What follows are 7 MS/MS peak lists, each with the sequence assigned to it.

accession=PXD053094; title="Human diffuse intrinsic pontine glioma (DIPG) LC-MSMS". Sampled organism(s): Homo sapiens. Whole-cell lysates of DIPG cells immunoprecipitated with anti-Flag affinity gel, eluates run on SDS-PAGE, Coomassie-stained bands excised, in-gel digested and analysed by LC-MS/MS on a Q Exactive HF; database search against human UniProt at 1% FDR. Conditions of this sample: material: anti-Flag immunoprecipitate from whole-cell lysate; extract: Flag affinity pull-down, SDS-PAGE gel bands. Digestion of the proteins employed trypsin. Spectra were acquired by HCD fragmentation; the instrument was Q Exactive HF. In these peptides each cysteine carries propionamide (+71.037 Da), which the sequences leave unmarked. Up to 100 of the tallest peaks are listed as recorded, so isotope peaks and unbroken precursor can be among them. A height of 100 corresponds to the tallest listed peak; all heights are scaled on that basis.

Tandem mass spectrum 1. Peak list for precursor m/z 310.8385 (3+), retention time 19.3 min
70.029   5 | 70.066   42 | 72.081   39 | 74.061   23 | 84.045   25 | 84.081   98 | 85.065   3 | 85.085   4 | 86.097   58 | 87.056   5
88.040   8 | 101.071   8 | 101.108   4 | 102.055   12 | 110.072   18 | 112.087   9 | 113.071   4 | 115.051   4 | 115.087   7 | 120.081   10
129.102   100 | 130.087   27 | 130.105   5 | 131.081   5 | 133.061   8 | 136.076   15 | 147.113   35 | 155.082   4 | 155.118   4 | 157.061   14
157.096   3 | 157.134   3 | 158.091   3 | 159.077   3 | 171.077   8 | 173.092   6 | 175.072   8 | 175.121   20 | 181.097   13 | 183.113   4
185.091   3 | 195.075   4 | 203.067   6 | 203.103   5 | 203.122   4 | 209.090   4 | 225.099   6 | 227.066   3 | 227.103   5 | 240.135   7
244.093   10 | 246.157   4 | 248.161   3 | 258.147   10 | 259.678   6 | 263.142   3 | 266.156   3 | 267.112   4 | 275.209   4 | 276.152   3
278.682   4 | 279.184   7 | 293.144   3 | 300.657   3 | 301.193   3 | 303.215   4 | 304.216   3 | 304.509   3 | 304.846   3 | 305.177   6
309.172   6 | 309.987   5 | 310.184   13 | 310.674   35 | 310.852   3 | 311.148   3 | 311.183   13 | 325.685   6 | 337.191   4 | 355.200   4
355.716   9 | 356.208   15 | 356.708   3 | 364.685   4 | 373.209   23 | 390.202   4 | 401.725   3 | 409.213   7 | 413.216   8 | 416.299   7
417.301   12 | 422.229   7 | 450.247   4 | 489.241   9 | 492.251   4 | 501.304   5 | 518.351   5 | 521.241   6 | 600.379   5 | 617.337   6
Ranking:
* SDQVKPEK (90%)
Formula: C39H67N11O15
Fragment assignments: {"70.066": "Imm-P", "72.081": "Imm-V", "74.061": "y1^2", "84.045": "Imm-E-H2O", "84.081": "Imm-K-NH3", "85.085": "Imm-K-NH3+i", "88.040": "Imm-D", "101.071": "Imm-Q", "101.108": "Imm-K", "102.055": "Imm-E", "129.102": "y1-H2O", "130.087": "y1-NH3", "130.105": "y1-H2O+i", "147.113": "y1", "175.072": "a2", "203.067": "b2", "258.147": "y2-H2O", "276.152": "y2", "355.200": "y3-H2O", "355.716": "y6-H2O^2", "356.208": "y6-NH3^2", "356.708": "y6-NH3^2+i", "373.209": "y3", "422.229": "y7^2", "501.304": "y4", "600.379": "y5"}

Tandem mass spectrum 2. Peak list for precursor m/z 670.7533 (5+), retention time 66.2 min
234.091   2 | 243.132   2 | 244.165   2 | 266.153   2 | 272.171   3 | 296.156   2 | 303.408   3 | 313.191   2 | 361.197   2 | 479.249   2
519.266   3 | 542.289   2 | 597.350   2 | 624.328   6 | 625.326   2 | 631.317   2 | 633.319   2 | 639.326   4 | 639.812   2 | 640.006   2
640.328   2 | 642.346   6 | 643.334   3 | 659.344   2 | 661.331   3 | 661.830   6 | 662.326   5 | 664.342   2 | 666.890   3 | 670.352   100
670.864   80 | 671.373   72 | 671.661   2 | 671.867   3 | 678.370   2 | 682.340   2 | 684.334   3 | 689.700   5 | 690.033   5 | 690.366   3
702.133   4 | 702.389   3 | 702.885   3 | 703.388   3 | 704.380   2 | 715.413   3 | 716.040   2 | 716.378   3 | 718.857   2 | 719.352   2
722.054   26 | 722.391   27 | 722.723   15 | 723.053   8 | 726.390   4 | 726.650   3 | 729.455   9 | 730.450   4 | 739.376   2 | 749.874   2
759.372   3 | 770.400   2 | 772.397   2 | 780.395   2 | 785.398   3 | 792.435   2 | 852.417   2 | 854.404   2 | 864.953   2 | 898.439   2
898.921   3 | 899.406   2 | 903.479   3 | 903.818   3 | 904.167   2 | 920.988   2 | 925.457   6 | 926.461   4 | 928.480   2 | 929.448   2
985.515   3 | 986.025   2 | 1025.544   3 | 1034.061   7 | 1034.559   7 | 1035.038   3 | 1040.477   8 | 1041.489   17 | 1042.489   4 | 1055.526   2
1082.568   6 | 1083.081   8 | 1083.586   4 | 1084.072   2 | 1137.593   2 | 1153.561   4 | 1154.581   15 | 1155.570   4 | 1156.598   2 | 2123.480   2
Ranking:
* QAILESPVSSCPPELANHPDAQHKPGTILTK (90%)
Formula: C146H237N41O47S
Fragment assignments: {"296.156": "b3-NH3", "313.191": "b3", "597.350": "y11^2", "624.328": "b6-H2O", "625.326": "b6-H2O+i", "642.346": "b6", "662.326": "PELANH internal", "689.700": "y19^3", "690.033": "y19^3+i", "690.366": "y19^3+2i", "703.388": "y13^2", "722.054": "y20^3", "722.391": "y20^3+i", "722.723": "y20^3+2i", "723.053": "y20^3+3i", "729.455": "y7", "903.479": "y25^3", "903.818": "y25^3+i", "920.988": "y17^2", "985.515": "y18^2", "986.025": "y18^2+i", "1025.544": "y19-NH3^2", "1034.061": "y19^2", "1034.559": "y19^2+i", "1082.568": "y20^2"}

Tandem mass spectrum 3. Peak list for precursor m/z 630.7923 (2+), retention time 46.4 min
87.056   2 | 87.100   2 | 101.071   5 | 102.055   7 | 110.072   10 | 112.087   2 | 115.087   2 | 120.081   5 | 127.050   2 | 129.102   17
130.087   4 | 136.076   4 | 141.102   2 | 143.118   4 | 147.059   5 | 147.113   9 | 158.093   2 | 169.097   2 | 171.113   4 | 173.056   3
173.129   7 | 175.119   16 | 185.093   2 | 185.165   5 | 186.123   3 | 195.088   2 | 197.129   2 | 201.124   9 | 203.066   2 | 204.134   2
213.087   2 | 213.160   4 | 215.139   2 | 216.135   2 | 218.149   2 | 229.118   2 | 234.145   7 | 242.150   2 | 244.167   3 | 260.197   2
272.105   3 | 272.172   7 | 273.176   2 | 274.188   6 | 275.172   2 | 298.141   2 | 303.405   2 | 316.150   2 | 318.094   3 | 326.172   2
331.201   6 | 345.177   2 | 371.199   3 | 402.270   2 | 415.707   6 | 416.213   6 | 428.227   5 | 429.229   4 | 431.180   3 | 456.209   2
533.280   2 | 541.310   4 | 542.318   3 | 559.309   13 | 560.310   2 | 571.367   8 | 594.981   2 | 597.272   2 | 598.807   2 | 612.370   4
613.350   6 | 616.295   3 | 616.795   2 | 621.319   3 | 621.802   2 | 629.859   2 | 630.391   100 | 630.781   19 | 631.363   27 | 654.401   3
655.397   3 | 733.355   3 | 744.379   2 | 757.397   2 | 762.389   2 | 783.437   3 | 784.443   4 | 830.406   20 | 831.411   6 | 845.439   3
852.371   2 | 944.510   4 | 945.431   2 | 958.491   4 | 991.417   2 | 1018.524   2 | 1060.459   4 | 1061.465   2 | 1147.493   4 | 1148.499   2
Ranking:
* LSDDPCPVESK (99%)
Formula: C52H85N13O21S
Fragment assignments: {"102.055": "Imm-E", "129.102": "y1-H2O", "130.087": "y1-NH3", "147.113": "y1", "173.129": "a2", "201.124": "b2", "216.135": "y2-H2O", "234.145": "y2", "298.141": "b3-H2O", "316.150": "b3", "318.094": "SDD internal", "326.172": "PVE internal", "345.177": "y3-H2O", "415.707": "y7^2", "416.213": "y7^2+i", "431.180": "b4", "559.309": "y5", "560.310": "y5+i", "597.272": "PCPVE internal", "733.355": "y6", "830.406": "y7", "831.411": "y7+i", "945.431": "y8", "1060.459": "y9", "1061.465": "y9+i", "1147.493": "y10", "1148.499": "y10+i"}

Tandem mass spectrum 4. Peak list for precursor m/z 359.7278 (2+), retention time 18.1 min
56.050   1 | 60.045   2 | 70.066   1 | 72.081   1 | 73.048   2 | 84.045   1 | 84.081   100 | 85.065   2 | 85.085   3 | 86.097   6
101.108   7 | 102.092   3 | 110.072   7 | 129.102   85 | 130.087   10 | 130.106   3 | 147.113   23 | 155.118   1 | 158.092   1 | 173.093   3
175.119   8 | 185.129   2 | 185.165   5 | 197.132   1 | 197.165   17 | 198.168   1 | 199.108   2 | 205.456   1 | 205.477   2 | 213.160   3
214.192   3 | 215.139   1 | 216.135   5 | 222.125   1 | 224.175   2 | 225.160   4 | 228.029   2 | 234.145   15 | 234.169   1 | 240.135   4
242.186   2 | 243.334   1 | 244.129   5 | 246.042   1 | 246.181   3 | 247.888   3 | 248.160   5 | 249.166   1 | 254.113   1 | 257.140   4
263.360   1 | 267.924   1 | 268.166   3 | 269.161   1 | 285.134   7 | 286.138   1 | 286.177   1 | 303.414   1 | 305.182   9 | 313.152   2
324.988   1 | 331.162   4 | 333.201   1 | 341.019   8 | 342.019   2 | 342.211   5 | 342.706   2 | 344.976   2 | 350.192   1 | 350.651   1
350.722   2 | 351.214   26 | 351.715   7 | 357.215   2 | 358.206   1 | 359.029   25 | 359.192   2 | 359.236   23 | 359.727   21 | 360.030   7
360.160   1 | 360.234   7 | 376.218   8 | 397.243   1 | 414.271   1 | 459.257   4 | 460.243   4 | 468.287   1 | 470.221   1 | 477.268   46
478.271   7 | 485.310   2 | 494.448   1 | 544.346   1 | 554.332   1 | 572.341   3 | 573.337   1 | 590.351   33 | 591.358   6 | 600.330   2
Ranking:
* KITAASK (99%)
Formula: C31H59N9O10
Fragment assignments: {"60.045": "Imm-S", "84.081": "Imm-K-NH3", "85.085": "Imm-K-NH3+i", "86.097": "Imm-L/I", "101.108": "a1", "129.102": "y1-H2O", "130.087": "y1-NH3", "130.106": "y1-H2O+i", "147.113": "y1", "173.093": "TA internal", "214.192": "a2", "215.139": "IT internal", "216.135": "y2-H2O", "224.175": "b2-H2O", "225.160": "b2-NH3", "234.145": "y2", "242.186": "b2", "244.129": "TAA internal", "268.166": "ITA-H2O internal", "286.177": "ITA internal", "305.182": "y3", "331.162": "TAAS internal", "350.722": "precursor-H2O^2", "351.214": "precursor-NH3^2", "351.715": "precursor-NH3^2+i", "357.215": "ITAA internal", "358.206": "y4-H2O", "359.727": "precursor^2", "376.218": "y4", "397.243": "b4-NH3", "414.271": "b4", "459.257": "y5-H2O", "460.243": "y5-NH3", "468.287": "b5-NH3", "477.268": "y5", "478.271": "y5+i", "485.310": "b5", "544.346": "a6", "554.332": "b6-H2O", "572.341": "b6", "590.351": "y6", "591.358": "y6+i"}

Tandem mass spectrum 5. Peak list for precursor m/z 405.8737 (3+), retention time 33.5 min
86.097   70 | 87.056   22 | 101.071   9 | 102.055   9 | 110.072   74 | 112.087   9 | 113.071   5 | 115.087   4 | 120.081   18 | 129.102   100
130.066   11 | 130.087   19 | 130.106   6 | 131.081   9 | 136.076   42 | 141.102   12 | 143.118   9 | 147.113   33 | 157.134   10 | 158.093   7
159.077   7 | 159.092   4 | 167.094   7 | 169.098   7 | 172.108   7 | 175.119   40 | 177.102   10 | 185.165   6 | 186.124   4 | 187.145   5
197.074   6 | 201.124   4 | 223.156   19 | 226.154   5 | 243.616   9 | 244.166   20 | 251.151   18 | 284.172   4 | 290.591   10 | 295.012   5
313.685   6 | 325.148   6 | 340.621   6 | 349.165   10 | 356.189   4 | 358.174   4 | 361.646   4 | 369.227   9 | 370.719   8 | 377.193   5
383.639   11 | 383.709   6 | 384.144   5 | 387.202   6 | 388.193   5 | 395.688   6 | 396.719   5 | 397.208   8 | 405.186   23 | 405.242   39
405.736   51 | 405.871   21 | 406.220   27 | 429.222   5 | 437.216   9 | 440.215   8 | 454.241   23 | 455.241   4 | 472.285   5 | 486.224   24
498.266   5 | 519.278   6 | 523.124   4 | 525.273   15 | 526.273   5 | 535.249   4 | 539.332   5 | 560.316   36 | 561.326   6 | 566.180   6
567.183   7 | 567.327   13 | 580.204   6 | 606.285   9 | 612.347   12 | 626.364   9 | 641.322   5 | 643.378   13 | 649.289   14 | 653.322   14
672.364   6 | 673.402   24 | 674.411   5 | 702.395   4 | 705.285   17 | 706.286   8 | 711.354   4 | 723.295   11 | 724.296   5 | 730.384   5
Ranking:
* RPAEIYHCR (99%)
Formula: C52H82N18O14S
Fragment assignments: {"86.097": "Imm-L/I", "102.055": "Imm-E", "110.072": "Imm-H", "112.087": "Imm-R-NH3", "136.076": "Imm-Y", "158.093": "y1-NH3", "175.119": "y1", "243.616": "y3^2", "325.148": "y4^2", "349.165": "y2", "405.871": "precursor^3", "437.216": "b4-NH3", "454.241": "b4", "455.241": "b4+i", "486.224": "y3", "539.332": "a5", "567.327": "b5", "649.289": "y4", "702.395": "a6", "730.384": "b6"}

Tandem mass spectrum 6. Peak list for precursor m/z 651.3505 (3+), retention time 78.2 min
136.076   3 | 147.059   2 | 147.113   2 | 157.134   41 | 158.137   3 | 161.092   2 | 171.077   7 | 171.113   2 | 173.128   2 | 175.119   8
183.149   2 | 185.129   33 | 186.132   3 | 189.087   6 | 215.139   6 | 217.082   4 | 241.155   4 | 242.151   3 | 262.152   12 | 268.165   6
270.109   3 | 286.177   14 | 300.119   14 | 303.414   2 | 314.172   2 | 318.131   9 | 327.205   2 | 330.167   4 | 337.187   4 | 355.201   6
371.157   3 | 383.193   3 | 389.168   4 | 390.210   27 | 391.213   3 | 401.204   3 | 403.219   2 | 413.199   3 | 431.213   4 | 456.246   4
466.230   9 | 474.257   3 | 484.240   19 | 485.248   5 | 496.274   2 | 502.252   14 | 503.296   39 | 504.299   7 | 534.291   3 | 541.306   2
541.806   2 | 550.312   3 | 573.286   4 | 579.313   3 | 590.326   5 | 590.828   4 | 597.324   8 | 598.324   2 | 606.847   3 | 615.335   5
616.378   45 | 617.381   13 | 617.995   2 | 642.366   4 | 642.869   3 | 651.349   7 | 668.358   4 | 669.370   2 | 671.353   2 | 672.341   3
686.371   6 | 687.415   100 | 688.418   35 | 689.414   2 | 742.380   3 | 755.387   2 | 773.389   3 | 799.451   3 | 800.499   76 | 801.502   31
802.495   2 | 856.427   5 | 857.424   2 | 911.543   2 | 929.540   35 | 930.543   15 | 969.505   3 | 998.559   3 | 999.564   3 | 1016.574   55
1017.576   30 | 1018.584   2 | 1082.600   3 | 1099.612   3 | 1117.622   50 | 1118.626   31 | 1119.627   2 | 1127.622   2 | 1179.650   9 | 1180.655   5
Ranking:
* TPCSSLLPLLNAHAATSGK (90%)
Formula: C84H142N24O27S
Fragment assignments: {"147.113": "y1", "171.113": "a2", "534.291": "y6", "541.806": "y11^2", "590.326": "y12^2", "590.828": "y12^2+i", "651.349": "precursor^3", "671.353": "y7", "742.380": "y8", "755.387": "b7-H2O", "773.389": "b7", "856.427": "y9", "857.424": "y9+i", "969.505": "y10", "1082.600": "y11", "1179.650": "y12", "1180.655": "y12+i"}

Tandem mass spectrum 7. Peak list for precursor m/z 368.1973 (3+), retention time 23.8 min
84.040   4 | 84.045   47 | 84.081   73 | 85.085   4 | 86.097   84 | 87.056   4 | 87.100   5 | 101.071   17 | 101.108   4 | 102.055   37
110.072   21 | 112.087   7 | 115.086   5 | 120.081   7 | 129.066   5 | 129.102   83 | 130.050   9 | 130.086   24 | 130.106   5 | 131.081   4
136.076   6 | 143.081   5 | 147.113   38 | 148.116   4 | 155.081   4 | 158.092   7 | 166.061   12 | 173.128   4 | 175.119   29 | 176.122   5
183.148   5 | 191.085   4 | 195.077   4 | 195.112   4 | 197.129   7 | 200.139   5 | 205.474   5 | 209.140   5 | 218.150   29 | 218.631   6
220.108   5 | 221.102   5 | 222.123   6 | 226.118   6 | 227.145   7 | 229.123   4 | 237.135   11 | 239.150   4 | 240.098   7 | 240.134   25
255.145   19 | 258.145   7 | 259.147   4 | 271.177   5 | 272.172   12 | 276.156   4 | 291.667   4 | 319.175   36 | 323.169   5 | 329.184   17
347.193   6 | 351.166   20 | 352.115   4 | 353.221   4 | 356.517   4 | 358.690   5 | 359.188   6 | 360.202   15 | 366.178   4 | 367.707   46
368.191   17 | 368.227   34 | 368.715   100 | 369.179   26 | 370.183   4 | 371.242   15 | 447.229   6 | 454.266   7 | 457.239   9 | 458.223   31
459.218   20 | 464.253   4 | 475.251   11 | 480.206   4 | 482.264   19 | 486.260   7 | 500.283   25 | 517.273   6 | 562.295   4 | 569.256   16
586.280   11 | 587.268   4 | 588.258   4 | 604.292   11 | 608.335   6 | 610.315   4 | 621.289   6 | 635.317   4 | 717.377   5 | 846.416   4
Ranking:
* QKELEQEAK (99%)
Formula: C46H79N13O18
Fragment assignments: {"84.045": "Imm-E-H2O", "84.081": "Imm-K-NH3", "85.085": "Imm-K-NH3+i", "86.097": "Imm-L/I", "87.100": "Imm-L/I+i", "101.071": "a1", "101.108": "Imm-K", "102.055": "Imm-E", "120.081": "b2-H2O^2", "129.102": "y1-H2O", "130.086": "y1-NH3", "130.106": "y1-H2O+i", "147.113": "y1", "148.116": "y1+i", "200.139": "y2-H2O", "218.150": "y2", "229.123": "y4-H2O^2", "239.150": "b2-H2O", "240.134": "b2-NH3", "329.184": "y3-H2O", "347.193": "y3", "359.188": "y6^2", "457.239": "y4-H2O", "458.223": "y4-NH3", "475.251": "y4", "482.264": "b4-NH3", "586.280": "y5-H2O", "587.268": "y5-NH3", "604.292": "y5", "610.315": "b5-H2O", "717.377": "y6", "846.416": "y7"}